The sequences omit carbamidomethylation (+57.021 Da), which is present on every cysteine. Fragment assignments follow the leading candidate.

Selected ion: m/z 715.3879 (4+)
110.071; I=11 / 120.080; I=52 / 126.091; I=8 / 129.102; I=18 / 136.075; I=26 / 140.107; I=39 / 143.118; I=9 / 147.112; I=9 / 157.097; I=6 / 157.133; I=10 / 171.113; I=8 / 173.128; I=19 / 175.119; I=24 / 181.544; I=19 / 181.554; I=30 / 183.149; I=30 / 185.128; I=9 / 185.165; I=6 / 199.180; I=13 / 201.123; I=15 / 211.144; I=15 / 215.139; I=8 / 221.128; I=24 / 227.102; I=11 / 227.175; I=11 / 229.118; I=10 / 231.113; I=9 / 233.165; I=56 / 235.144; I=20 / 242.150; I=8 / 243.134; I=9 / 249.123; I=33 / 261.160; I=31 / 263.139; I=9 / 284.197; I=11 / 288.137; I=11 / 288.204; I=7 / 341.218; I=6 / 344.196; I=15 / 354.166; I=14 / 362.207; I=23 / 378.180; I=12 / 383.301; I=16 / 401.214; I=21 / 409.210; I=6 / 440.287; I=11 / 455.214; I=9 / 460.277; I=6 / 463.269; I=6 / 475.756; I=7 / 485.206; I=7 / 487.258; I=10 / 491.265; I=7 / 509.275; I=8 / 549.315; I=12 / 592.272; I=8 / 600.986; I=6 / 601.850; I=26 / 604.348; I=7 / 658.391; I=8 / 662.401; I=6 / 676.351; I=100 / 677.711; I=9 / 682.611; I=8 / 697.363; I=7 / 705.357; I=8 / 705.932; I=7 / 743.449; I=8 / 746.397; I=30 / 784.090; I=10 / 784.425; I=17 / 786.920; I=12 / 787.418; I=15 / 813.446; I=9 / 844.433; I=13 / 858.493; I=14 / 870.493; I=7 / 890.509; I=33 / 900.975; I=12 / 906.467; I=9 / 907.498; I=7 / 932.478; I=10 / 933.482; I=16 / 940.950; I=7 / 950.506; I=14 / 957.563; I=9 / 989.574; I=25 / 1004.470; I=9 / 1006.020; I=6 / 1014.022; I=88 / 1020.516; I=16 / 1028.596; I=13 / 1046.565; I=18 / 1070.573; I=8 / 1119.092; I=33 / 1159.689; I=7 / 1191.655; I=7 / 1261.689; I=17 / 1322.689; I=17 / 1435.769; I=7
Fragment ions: 175.119 [y1]; 401.214 [y3]; 813.446 [y6]; 950.506 [y7]; 475.756 [y7++]; 1191.655 [y9]; 1322.689 [y10]; 1435.769 [y11]; 786.920 [y12++]; 844.433 [y13++]; 900.975 [y14++]; 600.986 [y14+++]; 1014.022 [y16++]; 676.351 [y16+++]; 1070.573 [y17++]; 1119.092 [y18++]; 746.397 [y18+++]; 784.090 [y19+++]; 261.160 [b2]; 362.207 [b3]; 509.275 [b4]; 933.482 [y7-NH3]; 1046.565 [y8-NH3]; 344.196 [b3-H2O]; 491.265 [b4-H2O]; 604.348 [b5-H2O]; 233.165 [a2]; 183.149 [int. LP-CO]; 201.123 [int. ID-CO]; 211.144 [int. LP]; 215.139 [int. EI-CO]; 221.128 [int. FT-CO]; 227.102 [int. PE]; 229.118 [int. ID]; 231.113 [int. FT-H2O]; 242.150 [int. QL]; 243.134 [int. EI]; 249.123 [int. FT]; 284.197 [int. VK[+56.0262]]; 455.214 [int. PEID]; 592.272 [int. PEIDH]; 705.357 [int. PEIDHI]; 110.071 [H immonium]; 120.080 [F immonium]; 784.425 [y19+++ iso1]; 787.418 [y12++ iso1]
Proposed sequence: LFTFLPLPEIDHIMQLHVK[+56.0262]EPER (85%)
Chemical formula: C134H208N32O35S | Calculated mass: 2857.5201 Da | Mass error: +0.9 ppm | Bonds covered: 16 of 22 | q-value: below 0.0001 | Protein match: Tyrosine--tRNA ligase, mitochondrial (YARS2, Q9Y2Z4) | Protein positions: 320-342 | Protein's organism: Homo sapiens | Measured neutral mass: 2857.522 Da | Residues whose order the peaks leave open: L1-F2, P8-E9, Q15-L16, V18-E20, P21-E22

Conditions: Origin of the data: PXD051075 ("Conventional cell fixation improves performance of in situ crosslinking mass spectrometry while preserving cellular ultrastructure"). Species listed for the study: Escherichia coli and Homo sapiens. Digested with trypsin. Acquisition details: instrument Orbitrap Eclipse, fragmentation HCD.